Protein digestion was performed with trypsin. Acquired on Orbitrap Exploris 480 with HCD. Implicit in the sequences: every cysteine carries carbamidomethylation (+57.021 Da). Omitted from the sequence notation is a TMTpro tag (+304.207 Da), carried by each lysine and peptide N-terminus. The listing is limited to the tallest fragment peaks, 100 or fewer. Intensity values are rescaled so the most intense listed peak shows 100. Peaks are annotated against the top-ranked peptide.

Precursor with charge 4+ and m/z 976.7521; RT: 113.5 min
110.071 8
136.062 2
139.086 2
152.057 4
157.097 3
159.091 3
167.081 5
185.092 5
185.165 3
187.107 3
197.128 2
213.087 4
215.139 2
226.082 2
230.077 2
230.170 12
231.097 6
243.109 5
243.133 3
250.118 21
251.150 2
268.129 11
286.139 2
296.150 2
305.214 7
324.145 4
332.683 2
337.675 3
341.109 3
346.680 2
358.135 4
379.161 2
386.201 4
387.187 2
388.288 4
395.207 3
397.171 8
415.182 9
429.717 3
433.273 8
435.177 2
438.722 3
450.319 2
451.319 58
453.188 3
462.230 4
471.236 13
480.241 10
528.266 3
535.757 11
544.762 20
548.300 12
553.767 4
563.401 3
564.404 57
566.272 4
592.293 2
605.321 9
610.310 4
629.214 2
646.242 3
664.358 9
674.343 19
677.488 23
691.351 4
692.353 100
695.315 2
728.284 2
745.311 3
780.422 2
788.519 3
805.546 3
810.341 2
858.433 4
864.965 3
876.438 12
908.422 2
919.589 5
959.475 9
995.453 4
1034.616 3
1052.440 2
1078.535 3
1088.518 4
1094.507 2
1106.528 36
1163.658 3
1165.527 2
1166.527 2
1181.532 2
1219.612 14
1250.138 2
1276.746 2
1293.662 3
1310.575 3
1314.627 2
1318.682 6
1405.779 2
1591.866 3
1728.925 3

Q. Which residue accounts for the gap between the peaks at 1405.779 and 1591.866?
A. With a residue mass of 186.079, tryptophan (W) matches the gap of 186.087.

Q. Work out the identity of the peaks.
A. {"y1 +K": 451.319, "y2 +L": 564.404, "y3 +L": 677.488, "y4 +Q": 805.546, "y5 +N": 919.589, "y6 +D": 1034.616, "y7 +E": 1163.658, "y8 +I": 1276.746, "y9 +E": 1405.779, "y10 +W": 1591.866, "y11 +H": 1728.925, "y11++": 864.965, "y19++": 1250.138, "y20++ +S": 1293.662, "b1 +Q": 433.273, "b2 +D": 548.300, "b3 +G": 605.321, "b4 +S": 692.353, "b6 +PS": 876.438, "b8 +TE": 1106.528, "b9 +L": 1219.612, "b10 +V": 1318.682, "b22++": 1314.627, "y4-NH3": 788.519, "b4-H2O": 674.343, "b6-H2O": 858.433, "b7-H2O": 959.475, "b8-H2O": 1088.518, "a4": 664.358, "a8": 1078.535, "int(SP-CO)": 157.097, "int(SP-H2O)": 167.081, "int(SP)": 185.092, "int(VS)": 187.107, "int(TE-H2O)": 213.087, "int(EL-CO)": 215.139, "int(DN)": 230.077, "int(TE)": 231.097, "int(NQ)": 243.109, "int(EL)": 243.133, "int(IH)": 251.150, "int(PST-H2O)": 268.129, "int(PST)": 286.139, "int(HW-CO)": 296.150, "int(HW)": 324.145, "int(DNQ)": 358.135, "int(PSTE)": 415.182, "int(HWE-H2O)": 435.177, "int(HWE)": 453.188, "int(PSTEL)": 528.266, "int(IHWE)": 566.272, "imm H": 110.071, "imm W": 159.091, "whole tag": 305.214}

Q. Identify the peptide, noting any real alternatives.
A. QDGSPSTELVSGGSDNQVIHWEIEDNQLLK
Certainty: 0.99

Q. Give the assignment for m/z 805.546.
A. m/z: 805.546 | Ion: y4 | Description: the last 4 residues (QLLK), charge 1+

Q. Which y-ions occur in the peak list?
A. y1, y2, y3, y4, y5, y6, y7, y8, y9, y10, y11, y19 and y20.

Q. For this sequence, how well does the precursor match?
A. Referenced to the computed m/z of 976.7519, the error is +0.2 ppm.

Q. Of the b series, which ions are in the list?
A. b1, b2, b3, b4, b6, b8, b9, b10 and b22.